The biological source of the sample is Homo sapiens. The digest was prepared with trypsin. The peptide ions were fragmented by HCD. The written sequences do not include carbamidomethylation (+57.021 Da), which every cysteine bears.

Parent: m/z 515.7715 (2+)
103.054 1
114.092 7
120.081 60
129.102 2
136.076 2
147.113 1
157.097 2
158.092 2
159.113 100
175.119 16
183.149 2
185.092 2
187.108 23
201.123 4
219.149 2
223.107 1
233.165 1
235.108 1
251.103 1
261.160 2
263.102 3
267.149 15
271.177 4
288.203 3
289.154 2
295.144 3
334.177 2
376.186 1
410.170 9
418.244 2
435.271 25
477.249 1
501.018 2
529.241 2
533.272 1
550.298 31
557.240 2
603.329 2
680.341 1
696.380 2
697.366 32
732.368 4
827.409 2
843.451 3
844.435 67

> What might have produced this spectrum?
SVFFN[Deamidated]FIR
Confidence: high, 99%
Alternatives: none in contention

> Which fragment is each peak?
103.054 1 unknown
114.092 7 unknown
120.081 60 F immonium
129.102 2 unknown
136.076 2 unknown
147.113 1 unknown
157.097 2 unknown
158.092 2 y1-NH3
159.113 100 a2
175.119 16 y1
183.149 2 unknown
185.092 2 unknown
187.108 23 b2
201.123 4 unknown
219.149 2 unknown
223.107 1 unknown
233.165 1 internal-FI-CO
235.108 1 internal-FN[Deamidated]-CO
251.103 1 unknown
261.160 2 internal-FI
263.102 3 internal-FN[Deamidated]
267.149 15 internal-FF-CO
271.177 4 y2-NH3
288.203 3 y2
289.154 2 unknown
295.144 3 internal-FF
334.177 2 b3
376.186 1 internal-N[Deamidated]FI
410.170 9 internal-FFN[Deamidated]
418.244 2 y3-NH3
435.271 25 y3
477.249 1 unknown
501.018 2 unknown
529.241 2 unknown
533.272 1 y4-NH3
550.298 31 y4
557.240 2 internal-FFN[Deamidated]F
603.329 2 unknown
680.341 1 y5-NH3
696.380 2 unknown
697.366 32 y5
732.368 4 unknown
827.409 2 y6-NH3
843.451 3 unknown
844.435 67 y6

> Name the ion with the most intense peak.
What appears at m/z 159.113 is a2, namely the first 2 residues (SV), charge 1+, minus CO.